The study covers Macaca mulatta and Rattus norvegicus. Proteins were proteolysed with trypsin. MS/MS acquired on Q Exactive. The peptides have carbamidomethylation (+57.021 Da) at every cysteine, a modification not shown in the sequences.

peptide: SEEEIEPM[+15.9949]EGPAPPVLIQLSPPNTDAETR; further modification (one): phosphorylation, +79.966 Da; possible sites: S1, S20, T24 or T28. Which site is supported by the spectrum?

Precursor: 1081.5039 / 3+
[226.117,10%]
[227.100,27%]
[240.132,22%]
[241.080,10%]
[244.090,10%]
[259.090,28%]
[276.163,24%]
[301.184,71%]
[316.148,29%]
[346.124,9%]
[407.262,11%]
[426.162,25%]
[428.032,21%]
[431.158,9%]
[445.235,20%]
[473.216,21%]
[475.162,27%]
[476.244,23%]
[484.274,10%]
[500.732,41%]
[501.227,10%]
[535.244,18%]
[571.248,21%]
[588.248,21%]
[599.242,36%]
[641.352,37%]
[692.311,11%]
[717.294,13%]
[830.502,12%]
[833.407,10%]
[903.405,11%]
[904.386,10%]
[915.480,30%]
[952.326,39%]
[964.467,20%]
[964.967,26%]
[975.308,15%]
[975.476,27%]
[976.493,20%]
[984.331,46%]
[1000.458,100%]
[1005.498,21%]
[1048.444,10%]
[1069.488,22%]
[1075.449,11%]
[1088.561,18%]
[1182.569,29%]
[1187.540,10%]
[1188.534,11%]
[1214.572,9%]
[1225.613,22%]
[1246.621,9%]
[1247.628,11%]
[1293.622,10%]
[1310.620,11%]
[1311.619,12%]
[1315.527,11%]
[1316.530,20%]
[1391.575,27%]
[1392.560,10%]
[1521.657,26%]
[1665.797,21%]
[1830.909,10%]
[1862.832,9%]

Answer: S20 (SEEEIEPM[+15.9949]EGPAPPVLIQLS[+79.9663]PPNTDAETR). There is a fit between y(9)²⁺ at 500.732, y(6) at 692.311 and y(9) at 1000.458 and S20, and none between y(9)²⁺ at 500.732, y(6) at 692.311 and y(9) at 1000.458 and T24. Compatible with y(2) at 276.163, y(9)²⁺ at 500.732 and y(9) at 1000.458: S20. Not compatible: T28. Placement on S20 fits b(4) at 475.162, b(5) at 588.248 and y(13) at 1521.657; placement on S1 does not.

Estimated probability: 0.99
Ions assigned: 276.163 is y(2); 476.244 is y(4); 692.311 is y(6); 903.405 is y(8); 1000.458 is y(9); 500.732 is y(9)²⁺; 1521.657 is y(13); 1830.909 is y(16); 964.467 is y(17)²⁺; 346.124 is b(3); 475.162 is b(4); 588.248 is b(5); 717.294 is b(6); 1315.527 is b(12); 1069.488 is y(10)-H3PO4; 535.244 is y(10)-H3PO4²⁺; 1182.569 is y(11)-H3PO4; 1310.620 is y(12)-H3PO4; 1391.575 is y(12)-NH3; 915.480 is y(17)-H3PO4²⁺; 226.117 is GPA internal; 407.262 is PPVL internal; 431.158 is PM[+15.9949]EG internal; 599.242 is PM[+15.9949]EGPA internal; 964.967 is y(17)²⁺+i; 1311.619 is y(12)-H3PO4+i